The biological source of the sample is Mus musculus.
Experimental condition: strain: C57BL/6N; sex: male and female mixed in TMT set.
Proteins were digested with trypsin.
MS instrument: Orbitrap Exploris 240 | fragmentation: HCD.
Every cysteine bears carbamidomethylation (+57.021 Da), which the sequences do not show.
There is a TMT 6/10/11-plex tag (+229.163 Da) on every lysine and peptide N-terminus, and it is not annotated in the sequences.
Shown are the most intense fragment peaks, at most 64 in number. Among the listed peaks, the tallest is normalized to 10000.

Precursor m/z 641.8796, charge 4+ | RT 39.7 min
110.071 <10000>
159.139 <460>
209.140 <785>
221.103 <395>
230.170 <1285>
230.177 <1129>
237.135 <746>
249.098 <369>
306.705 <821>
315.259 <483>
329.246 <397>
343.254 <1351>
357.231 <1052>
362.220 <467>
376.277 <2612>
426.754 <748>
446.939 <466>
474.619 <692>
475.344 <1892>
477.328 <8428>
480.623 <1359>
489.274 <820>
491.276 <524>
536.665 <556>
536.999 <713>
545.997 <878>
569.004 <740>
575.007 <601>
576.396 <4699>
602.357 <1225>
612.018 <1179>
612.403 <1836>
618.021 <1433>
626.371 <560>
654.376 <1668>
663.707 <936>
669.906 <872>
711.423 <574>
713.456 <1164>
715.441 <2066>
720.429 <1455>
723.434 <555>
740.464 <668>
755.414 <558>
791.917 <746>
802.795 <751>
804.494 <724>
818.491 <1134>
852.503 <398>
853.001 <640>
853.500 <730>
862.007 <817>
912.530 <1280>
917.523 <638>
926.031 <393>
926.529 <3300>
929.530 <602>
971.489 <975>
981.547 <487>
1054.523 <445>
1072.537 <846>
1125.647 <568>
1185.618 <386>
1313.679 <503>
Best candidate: VCLLHEKTPVSEHVTK (0.90)
Elemental formula: C106[13C]12H197N26[15N]3O31S; Monoisotopic mass: 2563.4765 Da; Precursor mass error: +5.0 ppm; Matched intensity: 69%; Bonds covered: 13 of 15; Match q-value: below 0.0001; Source protein: Albumin (Alb, P07724); Position in protein: 484-499; Organism: Mus musculus; Measured neutral mass: 2563.489 Da; Order not shown by the fragments: V1-C2, P9-V10
Peaks accounted for:
  110.071 H immonium
  209.140 int HV-CO
  230.170 intact tag
  237.135 int HV
  357.231 y4^2
  376.277 y1
  426.754 b5^2
  446.939 b7^3
  477.328 y2
  480.623 b8^3
  489.274 b2
  491.276 b6^2
  545.997 b10^3
  575.007 b11^3
  576.396 y3
  602.357 b3
  618.021 b12^3
  663.707 b13^3
  669.906 b7^2
  711.423 b8-H2O^2
  713.456 y4
  715.441 b4
  720.429 b8^2
  818.491 b10^2
  852.503 b5
  853.001 b11-H2O^2
  853.500 b11-NH3^2
  862.007 b11^2
  917.523 b12-H2O^2
  926.529 b12^2
  929.530 y6
  981.547 b6
  1125.647 y8
Probable co-eluting peptide: IPGEETDTIQHVK/3 at m/z 642.36, with y2 475.344, y3 612.403, b4 626.371, y4 740.464, b5 755.414, b7 971.489, b8 1072.537, b10 1313.679